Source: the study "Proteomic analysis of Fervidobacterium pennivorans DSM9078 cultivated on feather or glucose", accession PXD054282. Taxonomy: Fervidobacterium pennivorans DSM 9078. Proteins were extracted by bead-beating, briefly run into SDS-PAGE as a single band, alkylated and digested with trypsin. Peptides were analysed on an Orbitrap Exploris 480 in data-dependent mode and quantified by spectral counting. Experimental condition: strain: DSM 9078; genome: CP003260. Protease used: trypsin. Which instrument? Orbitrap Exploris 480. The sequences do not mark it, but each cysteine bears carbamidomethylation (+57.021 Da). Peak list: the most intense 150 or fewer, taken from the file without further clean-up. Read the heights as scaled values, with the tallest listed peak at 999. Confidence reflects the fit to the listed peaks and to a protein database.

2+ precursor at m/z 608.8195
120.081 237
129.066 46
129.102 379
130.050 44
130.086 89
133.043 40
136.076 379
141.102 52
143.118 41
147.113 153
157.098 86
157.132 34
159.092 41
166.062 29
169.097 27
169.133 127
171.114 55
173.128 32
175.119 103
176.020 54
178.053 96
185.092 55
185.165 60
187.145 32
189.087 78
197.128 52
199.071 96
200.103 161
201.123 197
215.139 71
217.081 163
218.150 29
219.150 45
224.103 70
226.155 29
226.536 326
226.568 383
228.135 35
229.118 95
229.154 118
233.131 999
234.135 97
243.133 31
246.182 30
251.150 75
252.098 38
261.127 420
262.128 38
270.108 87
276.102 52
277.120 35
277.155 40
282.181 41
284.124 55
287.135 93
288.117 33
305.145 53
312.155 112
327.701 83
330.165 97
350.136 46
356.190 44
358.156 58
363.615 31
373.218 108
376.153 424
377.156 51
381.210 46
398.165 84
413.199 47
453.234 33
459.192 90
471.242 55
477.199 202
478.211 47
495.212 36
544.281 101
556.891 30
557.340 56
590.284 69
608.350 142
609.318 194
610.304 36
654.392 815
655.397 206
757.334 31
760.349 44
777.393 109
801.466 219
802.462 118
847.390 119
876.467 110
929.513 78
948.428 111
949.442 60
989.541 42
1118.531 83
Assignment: ESAQFPALPTR 99%
Modified residues: none | Calculated mass: 1215.6248 Da | Error: -0.3 ppm | Intensity explained: 25% | Bond coverage: 7 of 10 | Protein: PDZ domain-containing protein (Ferpe_1159, H9UCL5) | Position in protein: 227-237 | Organism: Fervidobacterium pennivorans | Observed mass: 1215.624 Da | Order not fixed by the main ion series: E1-S2, A7-L8, P9-T10
Assignments:
120.08 imm. F
175.12 y1
189.09 a2
199.07 b2-H2O
217.08 b2
270.11 b3-H2O
282.18 int PAL
287.14 int SAQ
288.12 b3
327.70 y6(2+)
356.19 y3-NH3
373.22 y3
398.17 b4-H2O
557.34 y5
654.39 y6
655.40 y6 iso1
801.47 y7
802.46 y7 iso1
929.51 y8